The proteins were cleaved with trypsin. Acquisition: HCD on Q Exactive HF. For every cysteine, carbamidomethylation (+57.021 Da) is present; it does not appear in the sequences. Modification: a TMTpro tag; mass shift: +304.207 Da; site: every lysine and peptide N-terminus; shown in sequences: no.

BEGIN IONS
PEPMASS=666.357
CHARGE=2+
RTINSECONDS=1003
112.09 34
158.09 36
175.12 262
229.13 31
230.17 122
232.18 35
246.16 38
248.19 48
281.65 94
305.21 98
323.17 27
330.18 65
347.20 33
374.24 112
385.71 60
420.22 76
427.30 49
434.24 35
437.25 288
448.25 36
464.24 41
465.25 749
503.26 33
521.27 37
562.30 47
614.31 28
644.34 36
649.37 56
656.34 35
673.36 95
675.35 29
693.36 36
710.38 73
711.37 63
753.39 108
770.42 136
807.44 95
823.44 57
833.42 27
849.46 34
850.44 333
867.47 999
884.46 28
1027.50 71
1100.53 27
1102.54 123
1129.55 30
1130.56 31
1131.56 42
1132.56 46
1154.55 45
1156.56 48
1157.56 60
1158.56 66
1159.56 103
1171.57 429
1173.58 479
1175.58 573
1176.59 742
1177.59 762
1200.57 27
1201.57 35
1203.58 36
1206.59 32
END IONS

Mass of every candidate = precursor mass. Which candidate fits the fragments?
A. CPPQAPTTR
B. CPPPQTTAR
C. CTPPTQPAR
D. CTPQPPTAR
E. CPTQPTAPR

B, that is, CPPPQTTAR.

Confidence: confident, 99%
Ion assignments:
ion	m/z
y1	175.12
y2	246.16
y3	347.20
y4	448.25
y6	673.36
y7	770.42
y7^2+	385.71
y8	867.47
y8^2+	434.24
b1	465.25
b2	562.30
b5	884.46
y1-17	158.09
y2-17	229.13
y3-17	330.18
y6-17	656.34
y7-17	753.39
y8-18	849.46
y8-17	850.44
a1	437.25
int. PPQ	323.17
int. PPPQ	420.22
int. PPPQT	521.27
imm R-17	112.09
cleaved tag	305.21